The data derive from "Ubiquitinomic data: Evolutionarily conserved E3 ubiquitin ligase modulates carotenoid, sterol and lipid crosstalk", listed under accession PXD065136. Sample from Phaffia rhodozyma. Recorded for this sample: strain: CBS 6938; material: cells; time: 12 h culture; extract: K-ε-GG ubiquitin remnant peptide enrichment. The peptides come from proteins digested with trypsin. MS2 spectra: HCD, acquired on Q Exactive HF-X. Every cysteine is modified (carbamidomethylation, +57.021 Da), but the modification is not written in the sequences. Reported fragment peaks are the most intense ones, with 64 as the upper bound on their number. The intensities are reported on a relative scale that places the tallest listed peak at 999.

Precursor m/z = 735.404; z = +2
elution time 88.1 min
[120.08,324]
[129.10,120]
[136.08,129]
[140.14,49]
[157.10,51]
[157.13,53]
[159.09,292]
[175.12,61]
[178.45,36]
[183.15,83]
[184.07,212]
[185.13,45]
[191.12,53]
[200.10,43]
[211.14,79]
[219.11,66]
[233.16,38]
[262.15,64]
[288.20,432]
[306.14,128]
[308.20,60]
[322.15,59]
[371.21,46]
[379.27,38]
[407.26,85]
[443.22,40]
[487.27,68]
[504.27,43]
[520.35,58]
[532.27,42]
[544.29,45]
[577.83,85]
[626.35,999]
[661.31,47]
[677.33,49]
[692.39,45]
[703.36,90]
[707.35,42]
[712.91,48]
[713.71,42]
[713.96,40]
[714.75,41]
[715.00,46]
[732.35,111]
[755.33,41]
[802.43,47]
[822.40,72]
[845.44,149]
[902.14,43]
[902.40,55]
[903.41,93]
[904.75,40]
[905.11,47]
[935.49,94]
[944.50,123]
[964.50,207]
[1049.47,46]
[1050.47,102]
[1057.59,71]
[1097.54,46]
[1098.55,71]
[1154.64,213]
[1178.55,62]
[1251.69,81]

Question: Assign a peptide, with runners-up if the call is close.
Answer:
1) FAPPLVIAEEDLR - near certain

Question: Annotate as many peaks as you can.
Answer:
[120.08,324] [imm(F)]
[129.10,120] [?]
[136.08,129] [?]
[140.14,49] [?]
[157.10,51] [?]
[157.13,53] [?]
[159.09,292] [?]
[175.12,61] [y1]
[178.45,36] [?]
[183.15,83] [int(PL-CO)]
[184.07,212] [?]
[185.13,45] [?]
[191.12,53] [a2]
[200.10,43] [?]
[211.14,79] [int(PL)]
[219.11,66] [b2]
[233.16,38] [?]
[262.15,64] [?]
[288.20,432] [y2]
[306.14,128] [?]
[308.20,60] [int(PPL)]
[322.15,59] [?]
[371.21,46] [?]
[379.27,38] [?]
[407.26,85] [int(PPLV)]
[443.22,40] [?]
[487.27,68] [?]
[504.27,43] [?]
[520.35,58] [int(PPLVI)]
[532.27,42] [y4]
[544.29,45] [?]
[577.83,85] [y10²⁺]
[626.35,999] [y11²⁺]
[661.31,47] [y5]
[677.33,49] [?]
[692.39,45] [?]
[703.36,90] [?]
[707.35,42] [?]
[712.91,48] [?]
[713.71,42] [?]
[713.96,40] [?]
[714.75,41] [?]
[715.00,46] [?]
[732.35,111] [y6]
[755.33,41] [?]
[802.43,47] [?]
[822.40,72] [?]
[845.44,149] [y7]
[902.14,43] [?]
[902.40,55] [?]
[903.41,93] [?]
[904.75,40] [?]
[905.11,47] [?]
[935.49,94] [?]
[944.50,123] [y8]
[964.50,207] [?]
[1049.47,46] [?]
[1050.47,102] [?]
[1057.59,71] [y9]
[1097.54,46] [?]
[1098.55,71] [?]
[1154.64,213] [y10]
[1178.55,62] [?]
[1251.69,81] [y11]
Further peaks fit a co-eluting peptide: ALWYINYGPWGK (2+, m/z 734.38): b2 185.13, b3 371.21, y4 487.27, y5 544.29, y6 707.35, y9 1097.54